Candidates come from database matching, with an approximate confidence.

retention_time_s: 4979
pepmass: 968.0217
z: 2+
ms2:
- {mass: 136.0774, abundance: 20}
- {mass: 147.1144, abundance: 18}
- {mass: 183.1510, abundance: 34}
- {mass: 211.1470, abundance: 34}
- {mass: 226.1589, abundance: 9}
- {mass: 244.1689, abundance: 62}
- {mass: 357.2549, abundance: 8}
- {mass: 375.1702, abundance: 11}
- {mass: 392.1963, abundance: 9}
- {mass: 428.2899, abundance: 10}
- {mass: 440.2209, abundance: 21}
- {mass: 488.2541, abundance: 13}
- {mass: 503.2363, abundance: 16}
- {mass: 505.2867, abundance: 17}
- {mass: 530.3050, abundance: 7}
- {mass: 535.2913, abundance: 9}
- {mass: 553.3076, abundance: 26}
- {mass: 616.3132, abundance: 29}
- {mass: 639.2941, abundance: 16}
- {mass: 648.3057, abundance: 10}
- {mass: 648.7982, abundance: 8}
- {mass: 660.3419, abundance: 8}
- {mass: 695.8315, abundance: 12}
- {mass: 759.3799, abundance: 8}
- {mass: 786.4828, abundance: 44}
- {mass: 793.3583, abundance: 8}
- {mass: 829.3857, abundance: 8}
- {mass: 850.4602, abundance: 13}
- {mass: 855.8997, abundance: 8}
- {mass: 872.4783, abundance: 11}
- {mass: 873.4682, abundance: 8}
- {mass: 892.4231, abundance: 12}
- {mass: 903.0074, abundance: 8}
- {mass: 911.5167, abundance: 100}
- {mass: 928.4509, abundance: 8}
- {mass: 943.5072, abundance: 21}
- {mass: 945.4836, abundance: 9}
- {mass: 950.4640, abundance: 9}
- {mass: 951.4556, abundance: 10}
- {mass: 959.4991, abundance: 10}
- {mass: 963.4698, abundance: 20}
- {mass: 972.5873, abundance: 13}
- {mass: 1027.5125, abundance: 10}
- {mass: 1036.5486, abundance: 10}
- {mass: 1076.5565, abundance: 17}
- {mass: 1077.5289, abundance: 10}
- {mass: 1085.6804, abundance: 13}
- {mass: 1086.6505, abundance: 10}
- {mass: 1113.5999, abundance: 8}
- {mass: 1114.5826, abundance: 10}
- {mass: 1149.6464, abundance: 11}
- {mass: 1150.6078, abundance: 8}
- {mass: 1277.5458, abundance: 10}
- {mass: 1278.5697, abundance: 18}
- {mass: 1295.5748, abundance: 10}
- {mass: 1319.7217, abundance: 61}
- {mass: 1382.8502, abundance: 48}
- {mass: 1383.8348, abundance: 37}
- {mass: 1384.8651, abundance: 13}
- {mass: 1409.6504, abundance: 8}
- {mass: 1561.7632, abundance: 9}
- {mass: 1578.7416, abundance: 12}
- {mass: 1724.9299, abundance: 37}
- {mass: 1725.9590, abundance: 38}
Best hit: LPYNQPGTC[Carbamidomethyl]YTLVALPK (99%)
Mods: carbamidomethylation on C9
Elemental formula: C89H139N21O25S
Source protein: Coatomer subunit gamma-1 (COPG1, Q9Y678)
Labelled peaks: {"244.1689": "y2", "1319.7217": "y12", "211.1470": "b2", "183.1510": "a2", "616.3132": "b5", "136.0774": "Y immonium", "147.1144": "y1", "1278.5697": "b11-NH3", "488.2541": "b4", "1578.7416": "b14", "375.1702": "PYN internal", "1295.5748": "b11", "1277.5458": "b11-H2O", "428.2899": "y4", "959.4991": "precursor-NH3++", "226.1589": "y2-H2O", "1561.7632": "b14-NH3", "660.3419": "y12++", "357.2549": "y3"}

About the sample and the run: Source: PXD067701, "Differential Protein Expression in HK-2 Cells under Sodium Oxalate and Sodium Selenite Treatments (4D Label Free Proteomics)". Sampled organism(s): Homo sapiens. Sample details: strain: HK-2; material: cells; treatment: sodium oxalate. The protein sample was treated with trypsin for digestion. Acquired on Q Exactive with HCD.